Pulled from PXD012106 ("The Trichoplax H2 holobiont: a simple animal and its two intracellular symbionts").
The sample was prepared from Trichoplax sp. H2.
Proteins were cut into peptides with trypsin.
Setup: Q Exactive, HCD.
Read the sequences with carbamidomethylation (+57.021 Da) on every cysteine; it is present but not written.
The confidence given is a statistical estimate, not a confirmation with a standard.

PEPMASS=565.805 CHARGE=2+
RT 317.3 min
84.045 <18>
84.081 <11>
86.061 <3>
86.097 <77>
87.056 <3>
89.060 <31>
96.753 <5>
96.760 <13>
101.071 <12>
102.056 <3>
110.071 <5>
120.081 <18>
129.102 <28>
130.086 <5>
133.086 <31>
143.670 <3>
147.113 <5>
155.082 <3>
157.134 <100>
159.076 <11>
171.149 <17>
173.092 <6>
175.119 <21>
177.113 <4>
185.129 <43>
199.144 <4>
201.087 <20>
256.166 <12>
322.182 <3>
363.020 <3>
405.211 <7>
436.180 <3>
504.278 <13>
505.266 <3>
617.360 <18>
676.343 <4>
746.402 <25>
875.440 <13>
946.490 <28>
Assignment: AIAEELVTER - confident, 99%
Formula: C48H83N13O18; Bonds covered: 7 of 9; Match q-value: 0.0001; Order not fixed by the main ion series: A1-I2, T8-E9
Fragment annotation:
- 175.119: y1
- 405.211: y3
- 504.278: y4
- 617.360: y5
- 746.402: y6
- 875.440: y7
- 946.490: y8
- 185.129: b2
- 256.166: b3
- 157.134: a2
- 173.092: int AE-28
- 201.087: int AE
- 84.045: imm(E-18)
- 86.097: imm(L/I)
- 102.056: imm(E)